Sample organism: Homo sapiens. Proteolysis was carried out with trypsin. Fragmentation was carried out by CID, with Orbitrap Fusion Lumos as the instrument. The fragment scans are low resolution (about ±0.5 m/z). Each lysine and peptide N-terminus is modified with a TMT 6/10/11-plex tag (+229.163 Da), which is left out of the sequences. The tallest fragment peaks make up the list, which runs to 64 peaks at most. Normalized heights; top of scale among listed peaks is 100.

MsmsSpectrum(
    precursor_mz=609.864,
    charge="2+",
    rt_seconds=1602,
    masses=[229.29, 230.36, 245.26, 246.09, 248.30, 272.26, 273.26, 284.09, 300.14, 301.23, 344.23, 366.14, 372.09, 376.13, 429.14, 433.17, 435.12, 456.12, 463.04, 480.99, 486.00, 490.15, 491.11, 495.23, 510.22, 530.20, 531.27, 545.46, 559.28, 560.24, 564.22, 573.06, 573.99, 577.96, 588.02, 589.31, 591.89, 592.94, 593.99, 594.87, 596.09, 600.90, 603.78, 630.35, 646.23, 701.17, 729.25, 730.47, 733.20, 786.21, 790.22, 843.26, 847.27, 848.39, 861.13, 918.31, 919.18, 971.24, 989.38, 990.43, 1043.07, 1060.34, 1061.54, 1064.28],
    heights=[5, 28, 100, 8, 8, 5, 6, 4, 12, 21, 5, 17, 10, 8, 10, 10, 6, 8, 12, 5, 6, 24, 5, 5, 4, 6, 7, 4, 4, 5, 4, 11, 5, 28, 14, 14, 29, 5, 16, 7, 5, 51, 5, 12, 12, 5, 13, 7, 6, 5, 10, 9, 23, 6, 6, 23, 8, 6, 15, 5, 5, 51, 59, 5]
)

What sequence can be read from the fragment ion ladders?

With m/z 609.864 and charge 2+, the precursor has a neutral mass of 1217.713 Da.

The y ladder begins at 19.018 (water plus a proton) and is read from the C-terminus:
y1 376.13: +357.11 = K(+229.16)
y2 433.17: +57.04 = G
y3 490.15: +56.98 = G
y4 589.31: +99.16 = V
y5 646.23: +56.92 = G
y6 733.20: +86.97 = S
y7 790.22: +57.02 = G
y8 847.27: +57.05 = G
y9 918.31: +71.04 = A
From the last y ion up to MH+: 300.41 = A with the terminal +229.16

b ladder from the N-terminus, baseline proton = 1.007:
b1 301.23: +300.22 = A with the terminal +229.16
b2 372.09: +70.86 = A
b3 429.14: +57.05 = G
b4 486.00: +56.86 = G
b5 573.06: +87.06 = S
b? 729.25: +156.19 = a mass that would fit R, or G + V
b? 786.21: +56.96 = G
b? 843.26: +57.05 = G
From the last b ion up to MH+ less water: 357.45 = K(+229.16)

So the match is AAGGSGVGGK, and its mass works out to 1217.713 Da.

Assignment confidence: 0.99
Peak annotations: 301.23 b(1) | 344.23 a(2) | 372.09 b(2) | 376.13 y(1) | 429.14 b(3) | 433.17 y(2) | 486.00 b(4) | 490.15 y(3) | 491.11 y(3) isotope | 573.06 b(5) | 573.99 b(5) isotope | 589.31 y(4) | 600.90 p-H2O++ | 646.23 y(5) | 729.25 b(7) | 733.20 y(6) | 786.21 b(8) | 790.22 y(7) | 843.26 b(9) | 847.27 y(8) | 848.39 y(8) isotope | 918.31 y(9) | 919.18 y(9) isotope